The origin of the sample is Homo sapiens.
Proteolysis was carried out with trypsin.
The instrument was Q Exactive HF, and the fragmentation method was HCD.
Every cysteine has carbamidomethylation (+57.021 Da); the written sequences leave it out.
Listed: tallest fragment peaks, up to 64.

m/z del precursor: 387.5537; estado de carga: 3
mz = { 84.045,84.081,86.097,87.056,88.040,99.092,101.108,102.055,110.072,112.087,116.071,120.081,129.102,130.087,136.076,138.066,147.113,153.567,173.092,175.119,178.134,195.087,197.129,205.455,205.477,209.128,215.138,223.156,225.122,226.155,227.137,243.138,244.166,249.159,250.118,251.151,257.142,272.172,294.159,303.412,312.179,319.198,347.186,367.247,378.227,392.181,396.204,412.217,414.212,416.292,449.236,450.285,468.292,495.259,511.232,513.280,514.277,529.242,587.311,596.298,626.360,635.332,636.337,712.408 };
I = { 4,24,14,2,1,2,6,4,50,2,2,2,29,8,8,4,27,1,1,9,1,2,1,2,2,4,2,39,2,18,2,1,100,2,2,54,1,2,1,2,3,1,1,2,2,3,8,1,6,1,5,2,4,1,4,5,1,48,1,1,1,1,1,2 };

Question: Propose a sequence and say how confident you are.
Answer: RPLTPFHHR - very high

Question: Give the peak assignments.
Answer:
86.097 imm. L/I
110.072 imm. H
112.087 imm. R-NH3
120.081 imm. F
175.119 y1
225.122 y3^2
312.179 y2
347.186 y5^2
367.247 b3
449.236 y3
450.285 b4-H2O
468.292 b4
596.298 y4
712.408 b6

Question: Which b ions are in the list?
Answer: b3, b4 and b6.

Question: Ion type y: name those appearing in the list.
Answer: y1, y2, y3, y4 and y5.